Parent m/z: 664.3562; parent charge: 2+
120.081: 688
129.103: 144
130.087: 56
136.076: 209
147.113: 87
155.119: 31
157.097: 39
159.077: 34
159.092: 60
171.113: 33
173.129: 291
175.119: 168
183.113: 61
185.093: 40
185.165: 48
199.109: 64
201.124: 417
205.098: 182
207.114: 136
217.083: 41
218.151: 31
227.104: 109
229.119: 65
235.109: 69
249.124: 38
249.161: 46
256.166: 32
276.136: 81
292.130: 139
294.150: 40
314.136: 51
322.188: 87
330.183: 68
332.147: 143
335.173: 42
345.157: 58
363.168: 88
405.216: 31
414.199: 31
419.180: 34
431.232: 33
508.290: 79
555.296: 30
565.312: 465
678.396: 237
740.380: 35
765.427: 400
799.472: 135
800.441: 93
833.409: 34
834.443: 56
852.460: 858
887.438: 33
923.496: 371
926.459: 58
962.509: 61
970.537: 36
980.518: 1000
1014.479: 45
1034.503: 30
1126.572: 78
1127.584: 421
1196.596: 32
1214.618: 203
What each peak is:
y1 +R 175.119
y2 +F 322.188
y4 +SV 508.290
y5 +G 565.312
y6 +L 678.396
y7 +S 765.427
y8 +S 852.460
y9 +A 923.496
y10 +G 980.518
y11 +F 1127.584
y12 +S 1214.618
b2 +LS 201.124
b4 +FG 405.216
y8-H2O 834.443
y10-H2O 962.509
y11-H2O^2 555.296
b2-H2O 183.113
b3-H2O 330.183
a2 173.129
internal AS 159.077
internal LG 171.113
internal FG 205.098
internal SF-CO 207.114
internal SF 235.109
internal FGA 276.136
internal SFG 292.130
internal SFGA 363.168
imm F 120.081
Leading candidate: LSFGASSLGSVFR, probability 0.99
Modifications: none | Elemental formula: C60H94N16O18 | Monoisotopic mass: 1326.6932 Da | Precursor error: +3.5 ppm | Neutral mass: 1326.698 Da

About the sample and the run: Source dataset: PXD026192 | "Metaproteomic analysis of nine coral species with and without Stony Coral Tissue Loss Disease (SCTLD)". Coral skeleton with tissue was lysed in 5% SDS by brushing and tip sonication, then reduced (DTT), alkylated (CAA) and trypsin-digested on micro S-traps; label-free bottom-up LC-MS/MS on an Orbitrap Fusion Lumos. Sample conditions: organism: Pseudodiploria clivosa; material: coral nubbin (tissue with skeleton). Digestion: trypsin. The peptides were measured on Orbitrap Fusion Lumos.